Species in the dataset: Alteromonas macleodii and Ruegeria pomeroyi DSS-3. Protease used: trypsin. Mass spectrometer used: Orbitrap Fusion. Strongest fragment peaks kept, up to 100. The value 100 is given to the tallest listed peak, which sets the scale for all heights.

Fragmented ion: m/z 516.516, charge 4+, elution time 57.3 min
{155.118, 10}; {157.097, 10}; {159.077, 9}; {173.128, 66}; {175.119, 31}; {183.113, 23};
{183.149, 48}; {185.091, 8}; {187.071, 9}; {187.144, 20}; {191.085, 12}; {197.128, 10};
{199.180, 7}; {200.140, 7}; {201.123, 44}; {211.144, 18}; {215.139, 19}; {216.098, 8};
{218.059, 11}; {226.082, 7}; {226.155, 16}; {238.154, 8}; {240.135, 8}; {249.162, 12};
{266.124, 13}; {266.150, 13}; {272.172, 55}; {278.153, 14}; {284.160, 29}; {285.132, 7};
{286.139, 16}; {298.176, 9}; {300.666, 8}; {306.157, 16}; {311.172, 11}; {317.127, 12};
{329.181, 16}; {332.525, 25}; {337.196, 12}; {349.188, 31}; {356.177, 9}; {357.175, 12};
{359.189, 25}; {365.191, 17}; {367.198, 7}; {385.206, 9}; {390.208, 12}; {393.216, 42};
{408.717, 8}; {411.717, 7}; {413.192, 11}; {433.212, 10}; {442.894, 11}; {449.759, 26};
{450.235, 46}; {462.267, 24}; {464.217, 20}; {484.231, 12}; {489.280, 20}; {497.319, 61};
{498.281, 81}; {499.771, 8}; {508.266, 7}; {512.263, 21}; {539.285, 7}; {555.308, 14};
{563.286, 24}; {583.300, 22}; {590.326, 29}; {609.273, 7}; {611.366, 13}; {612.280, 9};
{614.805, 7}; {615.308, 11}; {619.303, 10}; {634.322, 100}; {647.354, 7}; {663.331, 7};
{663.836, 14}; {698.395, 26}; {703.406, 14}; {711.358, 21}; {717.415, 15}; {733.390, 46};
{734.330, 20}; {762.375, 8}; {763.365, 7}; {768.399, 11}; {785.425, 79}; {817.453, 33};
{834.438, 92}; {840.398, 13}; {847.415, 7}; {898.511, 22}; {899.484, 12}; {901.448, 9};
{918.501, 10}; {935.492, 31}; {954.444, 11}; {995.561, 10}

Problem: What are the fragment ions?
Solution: y1 = 175.12; y2 = 272.17; y4 = 497.32; y4++ = 249.16; y5 = 611.37; y6 = 698.40; y7 = 785.43; y7++ = 393.22; y8 = 898.51; y8++ = 449.76; y9 = 995.56; y9++ = 498.28; y9+++ = 332.53; y10++ = 555.31; b2 = 157.10; b4 = 365.19; b5 = 512.26; b6 = 583.30; b7 = 711.36; b7++ = 356.18; b8 = 840.40; b9 = 954.44; y7-NH3 = 768.40; y9-H2O++ = 489.28; a3 = 200.14; a4 = 337.20; internal GAH = 266.12; internal PLS = 298.18; internal PLSS = 385.21; internal GAHF = 413.19; internal HFAQ = 484.23

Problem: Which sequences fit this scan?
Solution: VGAHFAQENNPLSSNPKPR, probability 0.99
Apparently also in the isolation window: LTNLQLSSR [z=2] - b2 = 215.14; b3 = 329.18; y4 = 462.27; y5 = 590.33; y6 = 703.41; y7 = 817.45; y8 = 918.50